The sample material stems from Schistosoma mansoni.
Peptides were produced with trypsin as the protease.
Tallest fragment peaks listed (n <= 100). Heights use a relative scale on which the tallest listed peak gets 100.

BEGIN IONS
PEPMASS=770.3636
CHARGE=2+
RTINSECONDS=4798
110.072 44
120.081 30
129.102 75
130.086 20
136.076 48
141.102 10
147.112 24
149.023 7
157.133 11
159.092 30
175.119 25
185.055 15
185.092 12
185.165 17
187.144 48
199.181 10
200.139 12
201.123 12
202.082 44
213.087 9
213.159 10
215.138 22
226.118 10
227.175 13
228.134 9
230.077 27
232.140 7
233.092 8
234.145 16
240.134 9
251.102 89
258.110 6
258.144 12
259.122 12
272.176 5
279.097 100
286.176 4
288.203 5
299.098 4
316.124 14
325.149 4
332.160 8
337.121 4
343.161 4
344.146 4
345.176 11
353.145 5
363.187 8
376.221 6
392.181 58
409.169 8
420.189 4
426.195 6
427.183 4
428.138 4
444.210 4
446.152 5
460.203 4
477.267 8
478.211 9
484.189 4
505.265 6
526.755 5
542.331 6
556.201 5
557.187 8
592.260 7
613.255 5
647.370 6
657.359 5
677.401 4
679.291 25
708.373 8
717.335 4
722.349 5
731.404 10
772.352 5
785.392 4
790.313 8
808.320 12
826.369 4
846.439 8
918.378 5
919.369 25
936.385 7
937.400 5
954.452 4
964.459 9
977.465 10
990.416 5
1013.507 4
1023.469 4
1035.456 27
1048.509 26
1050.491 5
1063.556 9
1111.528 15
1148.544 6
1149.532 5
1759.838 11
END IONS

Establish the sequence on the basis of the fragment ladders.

The neutral mass of the precursor (m/z 770.3636, 2+) is 1538.713 Da.

y ions: C-terminus first, starting mass water plus a proton (19.018):
y1 147.112: +128.094 = K
y2 234.145: +87.033 = S
y3 363.187: +129.042 = E
y4 478.211: +115.024 = D
y5 592.260: +114.049 = N
y6 679.291: +87.031 = S
y8 936.385: +257.094 = a mass that would fit C(+57.02) + P, or E + Q
y9 1035.456: +99.071 = V
y10 1148.544: +113.088 = L/I
Taking the last y ion from MH+ leaves 391.18 = a gap (residues unknown)

From a start of one proton (1.007), the b ions read from the N-terminal end:
b2 279.097: +278.090 = a mass that would fit D + Y, or F + M, or M + M(+15.99)
b3 392.181: +113.084 = L/I
b4 505.265: +113.084 = L/I

Result: <278.090>LLV<257.094>SNDESK, incomplete where a mass is shown. Leu and Ile weigh the same, so both are written L.

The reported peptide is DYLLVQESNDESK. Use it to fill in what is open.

- DY: calculated 278.090, observed 278.090
- QE: calculated 257.101, observed 257.094
Its calculated mass is 1538.710 Da, and the precursor gives 1538.713.

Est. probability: 99%
Explained peaks: 147.11 [y1] | 234.15 [y2] | 363.19 [y3] | 478.21 [y4] | 592.26 [y5] | 679.29 [y6] | 936.39 [y8] | 1035.46 [y9] | 1148.54 [y10] | 279.10 [b2] | 392.18 [b3] | 505.27 [b4] | 129.10 [y1-18] | 130.09 [y1-17] | 345.18 [y3-18] | 460.20 [y4-18] | 790.31 [y7-18] | 918.38 [y8-18] | 919.37 [y8-17] | 251.10 [a2] | 477.27 [a4] | 444.21 [int VQES] | 446.15 [int ESND] | 136.08 [immonium Y]